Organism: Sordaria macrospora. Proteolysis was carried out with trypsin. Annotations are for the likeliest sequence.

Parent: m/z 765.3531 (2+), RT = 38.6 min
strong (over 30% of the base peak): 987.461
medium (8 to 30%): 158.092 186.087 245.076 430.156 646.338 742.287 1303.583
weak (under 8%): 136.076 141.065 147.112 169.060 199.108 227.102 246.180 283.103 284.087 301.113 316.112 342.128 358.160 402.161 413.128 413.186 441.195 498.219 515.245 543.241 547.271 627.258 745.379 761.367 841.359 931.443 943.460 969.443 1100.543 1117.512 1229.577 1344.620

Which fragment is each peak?
y1 +K (147.11), y2 +V (246.18), y5 +GED (547.27), y6 +V (646.34), y7 +D (761.37), y9 +PE (987.46), y10 +I (1100.54), y11 +E (1229.58), y12 +D (1344.62), b2 +NA (186.09), b3 +D (301.11), b4 +E (430.16), b5 +I (543.24), y9-H2O (969.44), b2-NH3 (169.06), b3-H2O (283.10), b3-NH3 (284.09), b4-NH3 (413.13), a2 (158.09), a4 (402.16), a5 (515.25), int(PE-CO) (199.11), int(PE) (227.10), int(DE) (245.08), int(ADE) (316.11), int(PED) (342.13), int(DEI) (358.16), int(PEDV) (441.20), int(PEDVG) (498.22), int(PEDVGE) (627.26)

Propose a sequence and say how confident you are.
NADEIPEDVGEDVK - 99%